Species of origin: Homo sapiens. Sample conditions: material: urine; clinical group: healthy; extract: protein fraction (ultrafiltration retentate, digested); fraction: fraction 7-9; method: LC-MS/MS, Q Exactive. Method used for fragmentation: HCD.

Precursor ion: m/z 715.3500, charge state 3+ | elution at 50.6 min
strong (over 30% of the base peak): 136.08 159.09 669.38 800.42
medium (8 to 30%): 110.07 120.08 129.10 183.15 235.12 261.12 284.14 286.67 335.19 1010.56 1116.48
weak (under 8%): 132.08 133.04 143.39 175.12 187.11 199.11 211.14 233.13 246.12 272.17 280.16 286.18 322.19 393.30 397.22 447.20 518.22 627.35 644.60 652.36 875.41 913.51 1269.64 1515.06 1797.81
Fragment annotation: 110.07 is Imm-H; 120.08 is Imm-F; 136.08 is Imm-Y; 159.09 is Imm-W; 175.12 is y1; 183.15 is internal PL-CO; 211.14 is internal PL; 233.13 is a2; 235.12 is internal PH; 261.12 is b2; 284.14 is internal PW; 286.67 is y4²⁺; 322.19 is y2; 335.19 is y5²⁺; 397.22 is internal PWL; 447.20 is b3; 652.36 is y5-NH3; 669.38 is y5; 800.42 is y6; 875.41 is b6; 913.51 is y7; 1010.56 is y8; 1116.48 is b9-H2O; 1269.64 is y11
Shortlist:
1. YPWLWEDGSPLMPHLFR 99%
Modifications: none | Theoretical neutral mass: 2143.0350 Da | Mass error: -3.2 ppm | Source protein: Oxidized low-density lipoprotein receptor 1 (OLR1, P78380) | Precursor neutral mass: 2143.028 Da | Order taken from the database: Y1-P2, L4-E6, D7-S9, H14-L15